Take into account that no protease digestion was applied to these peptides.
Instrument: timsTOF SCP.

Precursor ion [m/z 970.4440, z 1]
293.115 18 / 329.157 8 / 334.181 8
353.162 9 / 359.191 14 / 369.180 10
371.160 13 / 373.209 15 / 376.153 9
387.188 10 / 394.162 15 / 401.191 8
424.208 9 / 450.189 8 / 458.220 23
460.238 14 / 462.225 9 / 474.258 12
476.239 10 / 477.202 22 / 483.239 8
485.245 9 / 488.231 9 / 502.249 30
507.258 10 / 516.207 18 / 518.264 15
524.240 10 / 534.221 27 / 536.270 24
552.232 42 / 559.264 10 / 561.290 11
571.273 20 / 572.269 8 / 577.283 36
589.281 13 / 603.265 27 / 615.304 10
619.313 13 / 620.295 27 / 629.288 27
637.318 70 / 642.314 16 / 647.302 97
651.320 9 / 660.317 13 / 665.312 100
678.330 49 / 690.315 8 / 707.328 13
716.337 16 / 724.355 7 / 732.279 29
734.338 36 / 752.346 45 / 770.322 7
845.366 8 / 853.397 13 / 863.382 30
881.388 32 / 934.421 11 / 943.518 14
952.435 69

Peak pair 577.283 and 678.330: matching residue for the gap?
The gap is 101.047, which matches threonine (T), residue mass 101.048.

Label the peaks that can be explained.
476.239 → y5+
577.283 → y6+ +T
678.330 → y7+ +T
293.115 → b2+ +YE
394.162 → b3+ +T
552.232 → b5+ +TG
665.312 → b6+ +L
752.346 → b7+ +S
881.388 → b8+ +E
458.220 → y5-H2O+
559.264 → y6-H2O+
660.317 → y7-H2O+
477.202 → b4-H2O+
534.221 → b5-H2O+
647.302 → b6-H2O+
734.338 → b7-H2O+
863.382 → b8-H2O+
524.240 → a5+
637.318 → a6+
724.355 → a7+
853.397 → a8+
952.435 → prec-H2O+
359.191 → int(TGLS)
373.209 → int(TTGL)
387.188 → int(GLSE)

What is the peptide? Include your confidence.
{"YETTGLSEA": "99%"}

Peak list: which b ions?
b2, b3, b5, b6, b7 and b8.